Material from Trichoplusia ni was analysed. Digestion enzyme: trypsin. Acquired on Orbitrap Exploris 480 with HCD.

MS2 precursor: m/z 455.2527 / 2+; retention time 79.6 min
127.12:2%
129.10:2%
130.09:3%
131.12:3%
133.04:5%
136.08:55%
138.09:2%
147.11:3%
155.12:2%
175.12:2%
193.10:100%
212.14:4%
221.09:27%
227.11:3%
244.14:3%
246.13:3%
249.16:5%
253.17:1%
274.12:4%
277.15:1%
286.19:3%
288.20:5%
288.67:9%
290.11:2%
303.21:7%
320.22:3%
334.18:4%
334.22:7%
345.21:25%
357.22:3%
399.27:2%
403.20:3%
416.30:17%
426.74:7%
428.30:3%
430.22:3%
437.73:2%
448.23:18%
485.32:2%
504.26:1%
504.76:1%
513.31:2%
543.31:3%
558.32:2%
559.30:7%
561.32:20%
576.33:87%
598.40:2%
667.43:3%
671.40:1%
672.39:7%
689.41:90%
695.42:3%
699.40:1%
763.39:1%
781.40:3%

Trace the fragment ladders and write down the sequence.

The precursor ion at m/z 455.2527 carries charge 2+, so its neutral mass is 908.491 Da.

y fragments, read from the C-terminus, starting with one water and one proton (19.018):
y1 175.12: +156.10 = R
y2 288.20: +113.08 = L/I
y3 416.30: +128.10 = K
y4 576.33: +160.03 = C(+57.02)
y5 689.41: +113.08 = L/I
Going from the last y ion to the whole peptide (MH+): 220.09 = a gap that may be G + Y (this step gives no order)

The b ions, taken from the N-terminus, build up from a proton (1.007):
b2 221.09: +220.08 = a gap that may be G + Y (this step gives no order)
b3 334.18: +113.09 = L/I

Together the steps give [220.08 Da]LC[Carbamidomethyl]KLR, with each open stretch written as its mass. Each L may be isoleucine.

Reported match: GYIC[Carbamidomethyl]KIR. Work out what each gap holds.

GY accounts for the 220.08 gap (calc. 220.085).
The peptide's calculated mass is 908.490 Da.

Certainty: near certain, 99%
Peak labels:
193.10,a2
689.41,y5
576.33,y4
136.08,imm. Y
221.09,b2
345.21,y5^2
416.30,y3
288.67,y4^2
672.39,y5-NH3
559.30,y4-NH3
426.74,y6^2
249.16,int YI-CO
288.20,y2
133.04,imm. C(cam)
274.12,int IC[Carbamidomethyl]
334.18,b3
246.13,int IC[Carbamidomethyl]-CO
175.12,y1
399.27,y3-NH3
558.32,y4-H2O
277.15,int YI